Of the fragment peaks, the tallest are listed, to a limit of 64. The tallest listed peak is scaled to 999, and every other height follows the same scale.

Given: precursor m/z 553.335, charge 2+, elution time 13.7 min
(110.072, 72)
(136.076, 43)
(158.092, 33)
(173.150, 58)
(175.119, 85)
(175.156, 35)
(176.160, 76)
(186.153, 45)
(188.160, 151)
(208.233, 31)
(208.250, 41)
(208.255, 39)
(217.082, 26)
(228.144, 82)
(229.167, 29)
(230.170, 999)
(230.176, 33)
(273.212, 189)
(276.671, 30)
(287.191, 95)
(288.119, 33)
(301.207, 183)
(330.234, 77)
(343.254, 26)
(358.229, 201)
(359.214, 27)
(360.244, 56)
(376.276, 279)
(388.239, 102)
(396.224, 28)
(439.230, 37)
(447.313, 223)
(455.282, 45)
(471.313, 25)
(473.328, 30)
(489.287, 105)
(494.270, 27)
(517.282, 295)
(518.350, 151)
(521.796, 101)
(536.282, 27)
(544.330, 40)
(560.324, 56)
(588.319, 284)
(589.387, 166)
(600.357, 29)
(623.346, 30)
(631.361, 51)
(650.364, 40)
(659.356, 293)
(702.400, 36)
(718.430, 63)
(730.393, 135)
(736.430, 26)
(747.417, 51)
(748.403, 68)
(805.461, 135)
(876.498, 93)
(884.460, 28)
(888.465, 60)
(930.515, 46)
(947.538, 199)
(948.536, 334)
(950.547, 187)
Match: (+229.16)-ASEAAAK(+229.16)
Est. probability: 99%
Intensity explained: 58%
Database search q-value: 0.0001
Protein match: AP2-associated protein kinase 1 (AAK1, Q2M2I8)
Species: Homo sapiens
Precursor neutral mass: 1104.655 Da
Order taken from the database: none
Fragment matches: 217.08 is int. SE, 230.17 is intact tag, 273.21 is a1, 288.12 is int. SEA, 301.21 is b1, 360.24 is a2, 376.28 is y1, 388.24 is b2, 447.31 is y2, 489.29 is a3, 517.28 is b3, 518.35 is y3, 544.33 is precursor-H2O++, 560.32 is a4, 588.32 is b4, 589.39 is y4, 631.36 is a5, 659.36 is b5, 702.40 is a6, 718.43 is y5, 730.39 is b6, 805.46 is y6

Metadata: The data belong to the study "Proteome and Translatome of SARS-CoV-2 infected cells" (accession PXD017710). The sample is from Homo sapiens. Experimental condition: run type: fraction series; material: cells; fraction: 3. Enzyme used for proteolysis: trypsin. Mass spectrometer: Q Exactive HF. Fragmentation method: HCD.